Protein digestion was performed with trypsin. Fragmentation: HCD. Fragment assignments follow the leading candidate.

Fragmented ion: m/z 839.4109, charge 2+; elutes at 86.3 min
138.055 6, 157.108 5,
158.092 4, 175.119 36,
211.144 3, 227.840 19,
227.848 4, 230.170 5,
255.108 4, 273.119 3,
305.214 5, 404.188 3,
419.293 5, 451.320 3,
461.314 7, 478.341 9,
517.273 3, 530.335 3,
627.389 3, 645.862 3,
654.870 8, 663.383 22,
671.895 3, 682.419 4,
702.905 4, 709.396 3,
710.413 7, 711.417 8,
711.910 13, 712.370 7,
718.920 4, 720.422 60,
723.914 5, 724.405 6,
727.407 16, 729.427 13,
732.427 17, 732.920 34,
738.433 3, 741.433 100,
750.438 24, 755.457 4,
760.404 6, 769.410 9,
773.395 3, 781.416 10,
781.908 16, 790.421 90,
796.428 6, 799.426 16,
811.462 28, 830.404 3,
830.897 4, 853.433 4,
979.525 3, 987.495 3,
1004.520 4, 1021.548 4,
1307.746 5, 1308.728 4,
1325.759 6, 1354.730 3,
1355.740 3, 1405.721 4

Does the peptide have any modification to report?
Yes, it has a TMTpro tag on the N-terminus, phosphorylation on S2 and phosphorylation on S4.

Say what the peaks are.
y1: 175.119
y3: 404.188
y4: 517.273
y6: 727.407
b1: 461.314
y1-H2O: 157.108
y1-NH3: 158.092
y2-NH3: 273.119
y6-H2O: 709.396
y7-H3PO4: 796.428
b2-H3PO4: 530.335
b4-H3PO4: 853.433
b9-H3PO4: 1405.721
precursor-H3PO4^2: 790.421
precursor-H2O^2: 830.404
precursor-NH3^2: 830.897
tag ion: 305.214

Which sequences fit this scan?
#1 (tmtpro)-RS(ph)RS(ph)PLLNDR (very strong, 99%)

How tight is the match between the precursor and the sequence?
The deviation from the calculated m/z of 839.4115 is -0.8 ppm.

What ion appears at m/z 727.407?
The identity of the m/z 727.407 peak is y6: the last 6 residues (PLLNDR), charge 1+.